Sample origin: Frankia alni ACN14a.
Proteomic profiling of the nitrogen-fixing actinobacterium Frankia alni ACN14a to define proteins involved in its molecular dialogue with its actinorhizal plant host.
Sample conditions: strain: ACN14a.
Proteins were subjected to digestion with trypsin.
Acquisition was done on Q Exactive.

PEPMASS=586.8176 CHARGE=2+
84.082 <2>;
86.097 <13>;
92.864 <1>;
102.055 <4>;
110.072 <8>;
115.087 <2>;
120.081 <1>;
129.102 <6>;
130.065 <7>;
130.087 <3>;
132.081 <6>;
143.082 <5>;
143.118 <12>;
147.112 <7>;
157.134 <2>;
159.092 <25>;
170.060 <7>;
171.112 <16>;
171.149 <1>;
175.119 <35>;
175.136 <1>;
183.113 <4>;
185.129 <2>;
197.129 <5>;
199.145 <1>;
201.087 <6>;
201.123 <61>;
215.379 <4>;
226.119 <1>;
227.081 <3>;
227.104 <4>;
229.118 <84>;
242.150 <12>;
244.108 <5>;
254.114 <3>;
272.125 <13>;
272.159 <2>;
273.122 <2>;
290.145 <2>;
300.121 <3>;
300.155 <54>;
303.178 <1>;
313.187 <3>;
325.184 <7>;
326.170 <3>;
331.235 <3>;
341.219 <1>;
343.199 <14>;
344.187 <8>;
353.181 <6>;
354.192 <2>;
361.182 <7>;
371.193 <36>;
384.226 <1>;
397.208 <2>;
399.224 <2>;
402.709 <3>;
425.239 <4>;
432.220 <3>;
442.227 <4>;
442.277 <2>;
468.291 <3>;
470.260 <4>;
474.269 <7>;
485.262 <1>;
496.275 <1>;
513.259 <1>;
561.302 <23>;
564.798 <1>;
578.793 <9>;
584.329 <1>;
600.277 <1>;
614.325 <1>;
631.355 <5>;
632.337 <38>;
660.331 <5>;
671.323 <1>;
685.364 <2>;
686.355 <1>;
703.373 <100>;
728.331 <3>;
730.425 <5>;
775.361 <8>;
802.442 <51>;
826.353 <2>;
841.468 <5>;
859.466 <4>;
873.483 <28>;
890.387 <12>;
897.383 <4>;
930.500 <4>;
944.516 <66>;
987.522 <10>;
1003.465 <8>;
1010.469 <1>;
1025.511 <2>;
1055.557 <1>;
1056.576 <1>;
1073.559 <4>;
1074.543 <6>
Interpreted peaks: y7+ = 703.37; b2+ = 229.12; y10+ = 944.52; a2+ = 201.12; b3+ = 300.16; y8+ = 802.44; y6+ = 632.34; b4+ = 371.19; y1+ = 175.12; y9+ = 873.48; y5+ = 561.30; int AV = 171.11; a4+ = 343.20; int EAA = 272.13; immonium L/I = 86.10; int AV-CO = 143.12; int AAV = 242.15; y3+ = 361.18; y4+ = 474.27; b4-H2O+ = 353.18; int EA = 201.09; int AA = 143.08; y11+ = 1073.56; immonium E = 102.06; b5+ = 470.26; int EAA-H2O = 254.11; int AAVA = 313.19; int AA-CO = 115.09; y2-NH3+ = 273.12; int LA-CO = 157.13; y2+ = 290.15; int LA = 185.13; a3+ = 272.16; y7-H2O+ = 685.36; y11-H2O+ = 1055.56; y6-H2O+ = 614.33
Candidates: {"VEAAVAASLADR": "99%"}
Mods: none; Chemical formula: C49H85N15O18; Calculated monoisotopic mass: 1171.6197 Da; Precursor mass error: +0.8 ppm; Species: Frankia alni; Residues whose order the peaks leave open: none
Probable co-eluting peptide: WGAEVYHALK (2+), giving y1+ = 147.11; b2+ = 244.11; y3+ = 331.24; y4+ = 468.29; y5+ = 631.36; y6+ = 730.43; y7+ = 859.47; y8+ = 930.50; y9+ = 987.52